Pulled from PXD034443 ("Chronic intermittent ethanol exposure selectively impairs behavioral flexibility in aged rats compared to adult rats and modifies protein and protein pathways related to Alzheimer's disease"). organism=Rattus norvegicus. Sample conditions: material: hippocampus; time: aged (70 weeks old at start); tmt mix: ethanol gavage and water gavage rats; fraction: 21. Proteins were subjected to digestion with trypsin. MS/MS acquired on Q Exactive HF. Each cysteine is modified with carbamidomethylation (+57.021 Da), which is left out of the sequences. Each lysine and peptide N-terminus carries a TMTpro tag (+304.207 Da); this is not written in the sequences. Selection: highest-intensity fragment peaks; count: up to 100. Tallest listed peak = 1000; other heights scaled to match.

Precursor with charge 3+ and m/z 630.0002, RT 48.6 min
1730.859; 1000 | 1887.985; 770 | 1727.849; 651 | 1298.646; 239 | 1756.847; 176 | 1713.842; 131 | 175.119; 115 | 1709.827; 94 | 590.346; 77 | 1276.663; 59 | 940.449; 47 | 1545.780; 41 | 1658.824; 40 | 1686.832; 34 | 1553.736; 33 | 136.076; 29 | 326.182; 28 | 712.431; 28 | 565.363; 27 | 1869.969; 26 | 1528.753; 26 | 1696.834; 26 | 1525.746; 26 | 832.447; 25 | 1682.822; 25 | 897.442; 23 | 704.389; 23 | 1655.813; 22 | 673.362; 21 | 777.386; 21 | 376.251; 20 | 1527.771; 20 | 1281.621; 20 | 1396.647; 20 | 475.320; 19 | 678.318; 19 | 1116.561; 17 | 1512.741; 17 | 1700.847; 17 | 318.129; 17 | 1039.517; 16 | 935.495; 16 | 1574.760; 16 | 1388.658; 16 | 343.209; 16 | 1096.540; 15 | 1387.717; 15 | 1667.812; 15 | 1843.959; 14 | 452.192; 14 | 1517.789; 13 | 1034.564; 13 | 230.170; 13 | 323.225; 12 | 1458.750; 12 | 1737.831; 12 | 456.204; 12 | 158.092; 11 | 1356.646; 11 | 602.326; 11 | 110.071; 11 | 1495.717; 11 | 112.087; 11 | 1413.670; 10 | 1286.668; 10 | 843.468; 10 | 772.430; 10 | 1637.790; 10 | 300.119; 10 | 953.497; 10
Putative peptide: unassigned
Neutral mass: 1886.979 Da